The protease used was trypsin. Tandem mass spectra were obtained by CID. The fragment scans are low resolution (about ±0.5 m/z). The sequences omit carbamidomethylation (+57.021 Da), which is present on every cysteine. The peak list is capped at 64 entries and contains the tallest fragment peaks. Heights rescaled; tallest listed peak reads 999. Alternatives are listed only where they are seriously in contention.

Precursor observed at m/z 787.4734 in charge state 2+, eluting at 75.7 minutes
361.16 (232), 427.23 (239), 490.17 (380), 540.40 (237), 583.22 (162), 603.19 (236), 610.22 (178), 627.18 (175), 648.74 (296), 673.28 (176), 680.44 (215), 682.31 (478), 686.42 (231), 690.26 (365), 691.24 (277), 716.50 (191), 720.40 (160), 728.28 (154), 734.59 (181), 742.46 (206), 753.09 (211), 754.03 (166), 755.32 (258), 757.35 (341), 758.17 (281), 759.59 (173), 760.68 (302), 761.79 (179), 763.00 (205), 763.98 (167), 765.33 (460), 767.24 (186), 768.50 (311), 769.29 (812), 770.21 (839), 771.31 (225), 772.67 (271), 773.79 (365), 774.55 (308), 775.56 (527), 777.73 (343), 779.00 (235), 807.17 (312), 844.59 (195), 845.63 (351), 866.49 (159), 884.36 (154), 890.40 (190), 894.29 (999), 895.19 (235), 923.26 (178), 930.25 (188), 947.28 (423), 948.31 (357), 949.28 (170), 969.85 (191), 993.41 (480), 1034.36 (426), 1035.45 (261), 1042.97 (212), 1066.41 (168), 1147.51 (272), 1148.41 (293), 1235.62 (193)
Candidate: TLLVLSGVTSLETLK
How sure: 98%
Mods: none | Theoretical neutral mass: 1572.9338 Da | Cleavages seen: 9 of 14 | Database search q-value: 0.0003 | Measured neutral mass: 1572.932 Da
Matched peaks: {"y(3)": 361.16, "y(4)": 490.17, "y(5)": 603.19, "y(6)": 690.26, "y(8)": 890.40, "y(9)": 947.28, "y(10)": 1034.36, "y(11)": 1147.51, "y(13)++": 680.44, "b(4)": 427.23, "b(5)": 540.40, "b(6)": 627.18, "b(9)": 884.36, "y(6)-NH3": 673.28, "b(8)-H2O": 765.33, "b(9)-H2O": 866.49, "y(10) M+1": 1035.45}